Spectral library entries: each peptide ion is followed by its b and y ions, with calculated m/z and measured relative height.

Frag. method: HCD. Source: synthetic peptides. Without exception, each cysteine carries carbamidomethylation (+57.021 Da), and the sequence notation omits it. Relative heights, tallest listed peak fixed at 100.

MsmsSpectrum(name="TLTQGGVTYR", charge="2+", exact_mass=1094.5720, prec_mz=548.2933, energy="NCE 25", mzs=[881.45, 780.40, 657.36, 652.34, 595.32, 538.30, 501.27, 497.77, 444.25, 441.23, 439.23, 390.70, 338.18, 316.19, 215.14, 175.12], intensities=[100, 46, 1, 99, 18, 5, 3, 6, 5, 88, 17, 10, 5, 21, 87, 4], label=["y8", "y7", "b7", "y6", "y5", "y4", "b5", "y9^2+", "b4", "y8^2+", "y3", "y7^2+", "y2", "b3", "b2", "y1"])

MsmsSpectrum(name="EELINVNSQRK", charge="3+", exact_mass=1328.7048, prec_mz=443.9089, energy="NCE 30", mzs=[958.54, 845.46, 731.42, 632.35, 600.84, 536.32, 518.30, 485.26, 479.78, 431.27, 423.23, 366.21, 316.68, 303.21, 259.09, 147.11], intensities=[3, 33, 22, 66, 3, 29, 22, 5, 65, 5, 100, 23, 10, 2, 9, 6], label=["y8", "y7", "y6", "y5", "y10^2+", "y9^2+", "y4", "b4", "y8^2+", "y3", "y7^2+", "y6^2+", "y5^2+", "y2", "b2", "y1"])

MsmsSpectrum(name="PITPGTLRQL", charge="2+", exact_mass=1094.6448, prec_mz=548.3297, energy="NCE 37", mzs=[998.60, 885.52, 784.47, 687.41, 630.39, 529.35, 443.26, 416.26, 392.74, 312.19, 211.14], intensities=[10, 51, 100, 18, 4, 3, 2, 3, 17, 20, 47], label=["y9", "y8", "y7", "y6", "y5", "y4", "y8^2+", "y3", "y7^2+", "b3", "b2"])

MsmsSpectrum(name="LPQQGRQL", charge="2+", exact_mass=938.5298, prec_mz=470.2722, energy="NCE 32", mzs=[826.45, 729.40, 601.34, 473.28, 416.26, 413.73, 404.72, 365.20, 339.20, 260.16, 211.14, 132.10], intensities=[25, 59, 63, 25, 2, 100, 2, 4, 1, 2, 7, 1], label=["y7", "y6", "y5", "y4", "y3", "y7^2+", "b7^2+", "y6^2+", "b3", "y2", "b2", "y1"])

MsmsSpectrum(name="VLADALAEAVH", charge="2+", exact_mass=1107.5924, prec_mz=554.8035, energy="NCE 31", mzs=[1009.53, 896.45, 854.46, 825.41, 710.38, 639.35, 583.34, 526.26, 505.27, 470.26, 455.22, 399.22, 326.18, 284.20, 255.15, 213.16, 156.08], intensities=[9, 100, 1, 37, 24, 29, 2, 41, 2, 10, 19, 11, 19, 14, 17, 92, 57], label=["y10", "y9", "b9", "y8", "y7", "y6", "b6", "y5", "y10^2+", "b5", "y4", "b4", "y3", "b3", "y2", "b2", "y1"])

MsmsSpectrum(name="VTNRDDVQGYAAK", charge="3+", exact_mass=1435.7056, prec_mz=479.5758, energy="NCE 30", mzs=[928.45, 800.39, 736.40, 701.32, 669.33, 637.33, 618.80, 610.29, 586.29, 561.78, 509.27, 471.27, 452.25, 400.70, 351.16, 319.17, 289.19, 226.63, 218.15, 201.12, 147.11], intensities=[2, 20, 4, 56, 100, 19, 44, 9, 2, 3, 42, 2, 6, 8, 9, 2, 13, 1, 16, 12, 12], label=["b8", "b7", "y7", "b6", "y12^2+", "y6", "y11^2+", "b11^2+", "b5", "y10^2+", "y5", "b4", "y4", "b7^2+", "b6^2+", "y6^2+", "y3", "y4^2+", "y2", "b2", "y1"])